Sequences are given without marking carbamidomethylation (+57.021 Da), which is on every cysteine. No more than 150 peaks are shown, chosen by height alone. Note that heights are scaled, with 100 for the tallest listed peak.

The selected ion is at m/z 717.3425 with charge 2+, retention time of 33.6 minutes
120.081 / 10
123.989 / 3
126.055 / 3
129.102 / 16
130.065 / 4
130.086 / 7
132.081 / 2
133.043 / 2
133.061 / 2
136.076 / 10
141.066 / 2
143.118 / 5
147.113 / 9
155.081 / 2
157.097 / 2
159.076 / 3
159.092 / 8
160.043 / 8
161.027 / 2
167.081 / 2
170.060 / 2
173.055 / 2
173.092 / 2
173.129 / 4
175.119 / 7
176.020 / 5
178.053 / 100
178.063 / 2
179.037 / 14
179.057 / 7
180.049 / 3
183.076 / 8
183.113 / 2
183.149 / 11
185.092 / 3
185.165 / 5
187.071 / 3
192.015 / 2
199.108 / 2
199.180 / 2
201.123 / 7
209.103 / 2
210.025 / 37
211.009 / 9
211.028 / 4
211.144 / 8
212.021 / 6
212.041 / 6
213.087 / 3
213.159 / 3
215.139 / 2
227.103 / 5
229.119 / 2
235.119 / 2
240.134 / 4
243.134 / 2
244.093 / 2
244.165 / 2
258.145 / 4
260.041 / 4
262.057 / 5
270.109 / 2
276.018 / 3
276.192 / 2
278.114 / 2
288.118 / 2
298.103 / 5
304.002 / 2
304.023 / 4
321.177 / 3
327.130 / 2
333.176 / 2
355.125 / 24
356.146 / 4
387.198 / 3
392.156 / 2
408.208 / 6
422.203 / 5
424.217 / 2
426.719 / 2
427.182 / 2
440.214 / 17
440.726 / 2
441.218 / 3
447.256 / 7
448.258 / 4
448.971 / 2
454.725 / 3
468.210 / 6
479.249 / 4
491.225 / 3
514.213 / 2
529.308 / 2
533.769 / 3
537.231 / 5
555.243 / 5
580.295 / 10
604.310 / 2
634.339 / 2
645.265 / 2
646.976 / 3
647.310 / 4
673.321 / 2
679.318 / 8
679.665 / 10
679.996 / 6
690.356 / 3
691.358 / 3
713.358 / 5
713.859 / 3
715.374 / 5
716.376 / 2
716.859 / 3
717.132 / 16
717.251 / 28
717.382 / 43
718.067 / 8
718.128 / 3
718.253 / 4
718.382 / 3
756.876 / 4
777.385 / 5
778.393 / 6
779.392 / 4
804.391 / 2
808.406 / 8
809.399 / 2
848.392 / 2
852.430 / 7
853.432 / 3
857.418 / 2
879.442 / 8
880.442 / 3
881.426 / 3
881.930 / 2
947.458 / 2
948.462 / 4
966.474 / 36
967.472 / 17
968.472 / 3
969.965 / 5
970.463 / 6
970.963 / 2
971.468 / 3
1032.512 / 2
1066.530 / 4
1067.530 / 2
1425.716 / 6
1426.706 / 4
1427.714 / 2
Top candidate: [Gln->pyro-Glu]-QADGISAEVTASSSK 99%
Mods: cyclisation to pyroglutamate on the N-terminus; Calculated monoisotopic mass: 1432.6682 Da; Precursor mass error: +1.6 ppm; Bond coverage: 11 of 14; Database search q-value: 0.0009; Precursor neutral mass: 1432.670 Da
Fragment annotation: y1 147.113 | y3 321.177 | y4 408.208 | y5 479.249 | y6 580.295 | y8 808.406 | y9 879.442 | y10 966.474 | b2 183.076 | b3 298.103 | b4 355.125 | b5 468.210 | b6 555.243 | y1-H2O 129.102 | y1-NH3 130.086 | y10-H2O 948.462 | b6-H2O 537.231 | a2 155.081 | a3 270.109 | a4 327.130 | a5 440.214 | int. GIS-H2O 240.134 | int. ADG 244.093 | int. GIS 258.145 | int. SAE 288.118 | a5+i 441.218 | y9+i 880.442 | y10+i 967.472 | y10+2i 968.472

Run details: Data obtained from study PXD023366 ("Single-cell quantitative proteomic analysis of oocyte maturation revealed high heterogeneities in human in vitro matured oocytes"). Source organism: Homo sapiens. Sample details: material: oocyte (single cell); time: metaphase II; treatment: in vitro maturation. Digestion protease: trypsin. Mass spectrometer Q Exactive HF, fragmentation HCD.